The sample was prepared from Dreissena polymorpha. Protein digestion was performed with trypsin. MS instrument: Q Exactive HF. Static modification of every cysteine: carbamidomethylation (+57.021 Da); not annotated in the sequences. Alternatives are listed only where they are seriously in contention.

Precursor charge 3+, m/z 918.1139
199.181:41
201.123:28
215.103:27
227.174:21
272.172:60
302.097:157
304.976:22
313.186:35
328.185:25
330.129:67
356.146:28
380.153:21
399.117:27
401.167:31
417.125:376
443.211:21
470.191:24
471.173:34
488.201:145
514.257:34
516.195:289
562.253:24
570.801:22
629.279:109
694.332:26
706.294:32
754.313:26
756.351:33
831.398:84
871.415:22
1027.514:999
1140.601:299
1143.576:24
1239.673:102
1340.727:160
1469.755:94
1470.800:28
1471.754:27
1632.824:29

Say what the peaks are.
1027.514: y8+; 417.125: b4+; 1140.601: y9+; 516.195: b5+; 1340.727: y11+; 302.097: b3+; 488.201: a5+; 629.279: b6+; 1239.673: y10+; 1469.755: y12+; 831.398: y6+; 330.129: internal-DDV; 272.172: y2+; 199.181: internal-II-CO; 514.257: y8++; 756.351: internal-PVHCVY; 401.167: internal-ADDV; 1632.824: y13+; 201.123: internal-TV; 215.103: internal-DV; 399.117: b4-H2O+; 694.332: y5+; 328.185: internal-DVI; 570.801: y9++; 871.415: b8-H2O+; 227.174: internal-II; 443.211: internal-DDVI

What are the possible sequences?
DADDVIIFGSSYETVIPVHCVYPR - 0.99